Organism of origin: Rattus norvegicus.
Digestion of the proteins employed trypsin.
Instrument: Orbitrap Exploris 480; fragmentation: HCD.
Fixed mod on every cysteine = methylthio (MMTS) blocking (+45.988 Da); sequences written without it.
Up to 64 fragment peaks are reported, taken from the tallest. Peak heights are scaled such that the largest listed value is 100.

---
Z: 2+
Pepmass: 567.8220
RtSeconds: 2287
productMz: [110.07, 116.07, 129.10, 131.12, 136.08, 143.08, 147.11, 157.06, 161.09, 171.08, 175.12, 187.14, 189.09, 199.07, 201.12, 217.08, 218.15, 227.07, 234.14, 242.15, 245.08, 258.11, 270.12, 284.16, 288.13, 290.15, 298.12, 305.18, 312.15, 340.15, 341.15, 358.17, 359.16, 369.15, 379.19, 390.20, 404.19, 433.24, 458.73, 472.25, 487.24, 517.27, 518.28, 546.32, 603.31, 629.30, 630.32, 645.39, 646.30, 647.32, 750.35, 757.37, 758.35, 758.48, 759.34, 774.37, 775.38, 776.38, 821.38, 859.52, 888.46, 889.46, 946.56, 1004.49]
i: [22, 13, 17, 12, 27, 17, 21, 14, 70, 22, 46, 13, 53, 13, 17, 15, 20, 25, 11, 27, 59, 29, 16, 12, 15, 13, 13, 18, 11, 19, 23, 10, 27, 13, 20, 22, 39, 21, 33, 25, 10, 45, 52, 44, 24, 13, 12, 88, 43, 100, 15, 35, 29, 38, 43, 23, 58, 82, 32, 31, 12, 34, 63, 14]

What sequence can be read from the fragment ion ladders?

Precursor m/z 567.8220, charge 2+, neutral mass 1133.629 Da.

y series read C-terminus first; origin at water plus a proton (19.018):
y1 147.11: +128.09 = K
y2 234.14: +87.03 = S
y3 305.18: +71.04 = A
y4 433.24: +128.06 = Q
y5 546.32: +113.08 = L/I
y6 645.39: +99.07 = V
y7 758.48: +113.09 = L/I
y8 859.52: +101.04 = T
y9 946.56: +87.04 = S
From the last y ion up to MH+: 188.08 = a gap that could be G + M, or S + T

These steps get as far as [188.08 Da]STLVLQASK, leaving the gaps open. L = Leu or Ile.

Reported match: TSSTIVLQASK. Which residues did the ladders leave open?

188.08 = TS (calculated 188.080)
Its calculated mass is 1133.629 Da, and the precursor gives 1133.629.

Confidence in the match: 99%
Annotated peaks: 147.11 is y1+; 234.14 is y2+; 305.18 is y3+; 433.24 is y4+; 546.32 is y5+; 645.39 is y6+; 758.48 is y7+; 859.52 is y8+; 946.56 is y9+; 189.09 is b2+; 129.10 is y1-H2O+; 171.08 is b2-H2O+; 258.11 is b3-H2O+; 359.16 is b4-H2O+; 161.09 is a2+